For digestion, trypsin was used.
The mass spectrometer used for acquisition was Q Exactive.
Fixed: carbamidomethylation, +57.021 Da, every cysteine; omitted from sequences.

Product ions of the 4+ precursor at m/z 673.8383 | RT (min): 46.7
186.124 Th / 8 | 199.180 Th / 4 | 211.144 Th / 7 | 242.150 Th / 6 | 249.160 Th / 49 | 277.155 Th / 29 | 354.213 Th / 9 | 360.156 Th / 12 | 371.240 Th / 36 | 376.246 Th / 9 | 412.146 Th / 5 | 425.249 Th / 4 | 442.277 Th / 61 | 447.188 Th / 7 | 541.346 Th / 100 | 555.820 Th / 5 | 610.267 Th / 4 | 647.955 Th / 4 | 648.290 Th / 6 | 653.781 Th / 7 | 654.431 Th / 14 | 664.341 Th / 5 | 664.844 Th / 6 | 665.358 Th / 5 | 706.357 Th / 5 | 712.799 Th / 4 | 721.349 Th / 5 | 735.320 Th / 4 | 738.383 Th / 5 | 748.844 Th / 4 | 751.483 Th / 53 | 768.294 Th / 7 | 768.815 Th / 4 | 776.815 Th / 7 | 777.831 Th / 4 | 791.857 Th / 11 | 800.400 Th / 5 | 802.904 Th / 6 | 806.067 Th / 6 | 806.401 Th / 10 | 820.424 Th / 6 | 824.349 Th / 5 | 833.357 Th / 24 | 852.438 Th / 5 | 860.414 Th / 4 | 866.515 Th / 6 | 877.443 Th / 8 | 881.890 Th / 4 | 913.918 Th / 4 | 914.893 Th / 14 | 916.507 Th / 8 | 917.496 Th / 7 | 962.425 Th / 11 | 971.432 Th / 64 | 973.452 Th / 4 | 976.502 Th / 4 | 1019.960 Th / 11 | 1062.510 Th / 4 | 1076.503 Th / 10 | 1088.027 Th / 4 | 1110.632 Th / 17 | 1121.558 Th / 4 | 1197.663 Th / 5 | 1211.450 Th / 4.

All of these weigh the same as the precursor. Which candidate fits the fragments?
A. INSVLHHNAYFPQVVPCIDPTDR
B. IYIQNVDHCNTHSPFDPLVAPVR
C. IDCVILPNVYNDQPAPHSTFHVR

IYIQNVDHCNTHSPFDPLVAPVR (B). How many b and y ions match? 2 for A, 21 for B and 1 for C.

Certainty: 0.99
Peaks accounted for: 371.240 y3+ | 186.124 y3++ | 442.277 y4+ | 541.346 y5+ | 654.431 y6+ | 751.483 y7+ | 376.246 y7++ | 866.515 y8+ | 1110.632 y10+ | 555.820 y10++ | 1197.663 y11+ | 1088.027 y19++ | 806.067 y21+++ | 860.414 y22+++ | 277.155 b2+ | 791.857 b13++ | 913.918 b15++ | 971.432 b16++ | 647.955 b16+++ | 1019.960 b17++ | 1076.503 b18++ | 354.213 y3-NH3+ | 425.249 y4-NH3+ | 962.425 b16-H2O++ | 249.160 a2+ | 211.144 internal PL | 242.150 internal IQ | 360.156 internal PFD | 412.146 internal HCN | 447.188 internal SPFD | 648.290 b16+++ M+1 | 806.401 y21+++ M+1